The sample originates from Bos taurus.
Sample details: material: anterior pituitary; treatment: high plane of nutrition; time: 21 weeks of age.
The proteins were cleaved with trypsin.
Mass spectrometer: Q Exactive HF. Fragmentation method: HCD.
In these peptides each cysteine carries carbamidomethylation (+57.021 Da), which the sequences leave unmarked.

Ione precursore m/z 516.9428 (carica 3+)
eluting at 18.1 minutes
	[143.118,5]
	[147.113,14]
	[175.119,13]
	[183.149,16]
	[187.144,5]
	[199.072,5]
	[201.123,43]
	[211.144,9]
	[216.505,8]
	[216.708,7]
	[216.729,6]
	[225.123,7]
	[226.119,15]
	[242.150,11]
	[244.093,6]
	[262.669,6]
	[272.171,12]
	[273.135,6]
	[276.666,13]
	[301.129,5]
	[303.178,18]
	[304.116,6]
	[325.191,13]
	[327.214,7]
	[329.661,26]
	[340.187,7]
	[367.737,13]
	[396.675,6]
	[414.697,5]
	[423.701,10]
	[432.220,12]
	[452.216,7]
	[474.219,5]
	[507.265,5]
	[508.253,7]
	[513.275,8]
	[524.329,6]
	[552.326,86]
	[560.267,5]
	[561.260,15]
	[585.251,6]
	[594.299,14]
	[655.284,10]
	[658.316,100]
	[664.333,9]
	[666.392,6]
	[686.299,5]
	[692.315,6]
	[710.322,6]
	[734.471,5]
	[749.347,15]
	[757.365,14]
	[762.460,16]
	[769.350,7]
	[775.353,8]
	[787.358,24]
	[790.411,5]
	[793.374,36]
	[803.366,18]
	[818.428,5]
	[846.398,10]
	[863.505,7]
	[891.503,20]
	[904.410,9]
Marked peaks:
- y1, 175.119
- y2, 303.178
- y3, 432.220
- y4, 561.260
- y5, 658.316
- y5++, 329.661
- y6, 787.358
- b3, 327.214
- b5, 552.326
- b5++, 276.666
- b6++, 325.191
- b7, 762.460
- b8, 891.503
- y6-H2O, 769.350
- a2, 143.118
- a5, 524.329
- a7, 734.471
- a8, 863.505
- int PL-CO, 183.149
- int PL, 211.144
- int PQ, 226.119
- int PLE, 340.187
Candidate sequences:
- VARPQPLEPEEQR (prob. 0.99)
Modifications: none; Precursor error: +0.6 ppm; Explained intensity: 52%; Cleavages seen: 9 of 12; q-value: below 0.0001; From protein: DDRGK domain-containing protein 1 (DDRGK1, Q1LZB0); Location: 48-60; Measured neutral mass: 1547.807 Da; Order taken from the database: V1-R3, P4-Q5
Likely also present: HYEPGAHYSGFAGR [z=3] - b2 301.129, y5 507.265, y6 594.299, b6 655.284, y7 757.365